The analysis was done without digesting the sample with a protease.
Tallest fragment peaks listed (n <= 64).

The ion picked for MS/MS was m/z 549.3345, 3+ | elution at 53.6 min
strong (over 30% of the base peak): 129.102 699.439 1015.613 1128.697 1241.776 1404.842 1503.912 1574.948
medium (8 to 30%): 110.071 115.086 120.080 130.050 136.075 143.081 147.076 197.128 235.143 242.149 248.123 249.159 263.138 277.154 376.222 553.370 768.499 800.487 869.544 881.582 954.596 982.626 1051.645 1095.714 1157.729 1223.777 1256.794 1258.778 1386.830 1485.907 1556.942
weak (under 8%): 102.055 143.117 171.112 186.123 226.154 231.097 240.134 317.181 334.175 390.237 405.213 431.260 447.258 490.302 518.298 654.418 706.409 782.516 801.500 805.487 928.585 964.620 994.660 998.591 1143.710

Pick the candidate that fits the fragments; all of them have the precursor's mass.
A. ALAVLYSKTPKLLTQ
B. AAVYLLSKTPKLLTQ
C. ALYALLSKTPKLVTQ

Option: B; peptide: AAVYLLSKTPKLLTQ.

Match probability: 99%
Explained peaks:
* 147.08 = y1
* 248.12 = y2
* 699.44 = y6
* 800.49 = y7
* 928.59 = y8
* 1015.61 = y9
* 1128.70 = y10
* 1241.78 = y11
* 1404.84 = y12
* 1503.91 = y13
* 1574.95 = y14
* 143.08 = b2
* 242.15 = b3
* 405.21 = b4
* 518.30 = b5
* 130.05 = y1-NH3
* 231.10 = y2-NH3
* 998.59 = y9-NH3
* 1223.78 = y11-H2O
* 1386.83 = y12-H2O
* 1485.91 = y13-H2O
* 1556.94 = y14-H2O
* 115.09 = a2
* 490.30 = a5
* 143.12 = int. AV-CO
* 171.11 = int. AV
* 226.15 = int. PK
* 235.14 = int. VY-CO
* 249.16 = int. YL-CO
* 263.14 = int. VY
* 277.15 = int. YL
* 317.18 = int. SKT
* 334.18 = int. AVY
* 376.22 = int. VYL
* 390.24 = int. YLL
* 447.26 = int. AVYL
* 553.37 = int. PKLLT
* 136.08 = Imm-Y